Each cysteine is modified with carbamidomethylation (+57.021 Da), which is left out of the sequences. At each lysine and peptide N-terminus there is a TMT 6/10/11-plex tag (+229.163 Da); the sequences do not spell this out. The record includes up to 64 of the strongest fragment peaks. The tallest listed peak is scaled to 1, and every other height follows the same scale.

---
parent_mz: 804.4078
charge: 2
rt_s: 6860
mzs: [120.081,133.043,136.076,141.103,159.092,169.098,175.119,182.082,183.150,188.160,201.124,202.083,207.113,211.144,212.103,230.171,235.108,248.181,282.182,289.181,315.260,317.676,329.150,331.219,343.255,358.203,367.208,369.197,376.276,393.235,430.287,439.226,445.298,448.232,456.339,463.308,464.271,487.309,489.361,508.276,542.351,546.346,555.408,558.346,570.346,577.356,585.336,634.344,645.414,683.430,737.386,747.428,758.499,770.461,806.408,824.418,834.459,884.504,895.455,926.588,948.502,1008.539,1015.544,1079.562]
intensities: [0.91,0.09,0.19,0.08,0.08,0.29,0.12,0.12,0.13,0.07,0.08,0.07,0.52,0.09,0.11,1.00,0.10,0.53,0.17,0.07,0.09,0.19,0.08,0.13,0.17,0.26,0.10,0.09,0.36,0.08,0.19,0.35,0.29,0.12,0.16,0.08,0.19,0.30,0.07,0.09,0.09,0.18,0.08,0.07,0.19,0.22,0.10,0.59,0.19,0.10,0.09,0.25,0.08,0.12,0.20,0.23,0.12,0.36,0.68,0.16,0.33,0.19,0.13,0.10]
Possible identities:
1) TVGM(ox)LSNMISFY - 99%
Modified residues: oxidation on M4; Theoretical neutral mass: 1606.7938 Da; Taxon: Mus musculus; Stretches of unproven order: M8-S10
Assigned peaks: 182.082 is y_1, 329.150 is y_2, 331.219 is b_1, 430.287 is b_2, 487.309 is b_3, 634.344 is b_4, 747.428 is b_5, 834.459 is b_6, 948.502 is b_7, 570.346 is b_4-CH4SO, 683.430 is b_5-CH4SO, 770.461 is b_6-CH4SO, 884.504 is b_7-CH4SO, 1015.544 is b_8-CH4SO, 120.081 is immonium F, 136.076 is immonium Y, 230.171 is intact tag

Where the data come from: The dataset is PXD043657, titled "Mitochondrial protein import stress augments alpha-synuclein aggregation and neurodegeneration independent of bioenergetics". The biological source of the sample is Mus musculus. Sample details: material: spinal cord, Triton X-100 insoluble fraction; extract: 0.5% Triton X-100 insoluble fraction. Proteolytic enzyme: trypsin. The spectra were recorded on Orbitrap Fusion Lumos.